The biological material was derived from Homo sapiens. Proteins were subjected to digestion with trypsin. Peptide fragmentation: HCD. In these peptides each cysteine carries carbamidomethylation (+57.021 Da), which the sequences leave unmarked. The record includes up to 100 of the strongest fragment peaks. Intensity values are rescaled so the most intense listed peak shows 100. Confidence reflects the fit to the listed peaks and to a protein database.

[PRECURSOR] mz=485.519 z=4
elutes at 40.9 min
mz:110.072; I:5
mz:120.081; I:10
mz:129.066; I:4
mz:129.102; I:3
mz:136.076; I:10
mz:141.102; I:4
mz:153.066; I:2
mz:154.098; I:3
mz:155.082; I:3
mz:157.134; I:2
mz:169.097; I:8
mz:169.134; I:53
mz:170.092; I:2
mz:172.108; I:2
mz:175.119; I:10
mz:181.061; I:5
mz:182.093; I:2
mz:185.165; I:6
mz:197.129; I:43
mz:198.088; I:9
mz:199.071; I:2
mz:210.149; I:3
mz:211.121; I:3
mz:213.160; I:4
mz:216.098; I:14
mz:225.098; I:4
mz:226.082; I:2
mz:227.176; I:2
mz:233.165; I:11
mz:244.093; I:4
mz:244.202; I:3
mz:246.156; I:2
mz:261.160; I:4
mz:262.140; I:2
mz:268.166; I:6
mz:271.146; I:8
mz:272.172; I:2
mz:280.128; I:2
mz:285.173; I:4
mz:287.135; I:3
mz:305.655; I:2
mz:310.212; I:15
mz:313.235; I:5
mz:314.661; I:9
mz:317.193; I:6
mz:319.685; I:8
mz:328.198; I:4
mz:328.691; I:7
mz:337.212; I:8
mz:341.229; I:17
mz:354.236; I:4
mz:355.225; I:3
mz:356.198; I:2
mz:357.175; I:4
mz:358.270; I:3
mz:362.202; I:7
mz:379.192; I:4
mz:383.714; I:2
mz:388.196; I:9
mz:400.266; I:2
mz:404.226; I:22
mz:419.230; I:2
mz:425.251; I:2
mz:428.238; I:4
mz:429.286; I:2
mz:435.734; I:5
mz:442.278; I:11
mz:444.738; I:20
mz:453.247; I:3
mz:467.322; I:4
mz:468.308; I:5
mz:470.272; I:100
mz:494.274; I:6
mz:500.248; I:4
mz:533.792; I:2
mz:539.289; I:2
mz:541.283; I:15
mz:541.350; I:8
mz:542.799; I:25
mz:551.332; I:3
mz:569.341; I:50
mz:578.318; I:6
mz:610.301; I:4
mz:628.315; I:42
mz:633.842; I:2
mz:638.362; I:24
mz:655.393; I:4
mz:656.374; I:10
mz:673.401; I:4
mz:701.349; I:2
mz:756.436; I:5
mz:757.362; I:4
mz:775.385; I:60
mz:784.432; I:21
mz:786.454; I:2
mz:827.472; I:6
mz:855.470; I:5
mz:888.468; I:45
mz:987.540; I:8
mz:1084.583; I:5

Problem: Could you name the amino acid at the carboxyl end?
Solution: Arginine [R].

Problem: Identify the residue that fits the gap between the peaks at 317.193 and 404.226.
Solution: Gap: 87.033 | Match: serine (S) | Residue mass: 87.032

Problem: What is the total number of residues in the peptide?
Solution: 18 residues long.

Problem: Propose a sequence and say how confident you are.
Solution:
1. RALEVSQAPVIFSHSAAR, probability 99%

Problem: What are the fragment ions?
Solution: 175.119 y1 +R | 246.156 y2 +A | 317.193 y3 +A | 404.226 y4 +S | 541.283 y5 +H | 271.146 y5^2 | 628.315 y6 +S | 314.661 y6^2 | 775.385 y7 +F | 388.196 y7^2 | 888.468 y8 +I | 444.738 y8^2 | 987.540 y9 +V | 494.274 y9^2 | 1084.583 y10 +P | 542.799 y10^2 | 362.202 y10^3 | 578.318 y11^2 +A | 341.229 b3 +RAL | 470.272 b4 +E | 569.341 b5 +V | 285.173 b5^2 | 656.374 b6 +S | 328.691 b6^2 | 784.432 b7 +Q | 855.470 b8 +A | 428.238 b8^2 | 262.140 y5-18^2 | 610.301 y6-18 | 305.655 y6-18^2 | 379.192 y7-18^2 | 435.734 y8-18^2 | 533.792 y10-18^2 | 211.121 b2-17 | 453.247 b4-17 | 551.332 b5-18 | 638.362 b6-18 | 319.685 b6-18^2 | 383.714 b7-18^2 | 419.230 b8-18^2 | 313.235 a3 | 442.278 a4 | 541.350 a5 | 756.436 a7 | 827.472 a8 | 141.102 internal AP-28 | 169.097 internal AP | 169.134 internal PV-28 | 185.165 internal VI-28 | 197.129 internal PV | 198.088 internal SQ-18 | 213.160 internal VI | 216.098 internal SQ | 225.098 internal SH | 233.165 internal IF-28 | 261.160 internal IF | 268.166 internal APV | 287.135 internal SQA | 310.212 internal PVI | 110.072 H immonium | 120.081 F immonium

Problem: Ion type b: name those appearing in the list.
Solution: b3, b4, b5, b6, b7 and b8.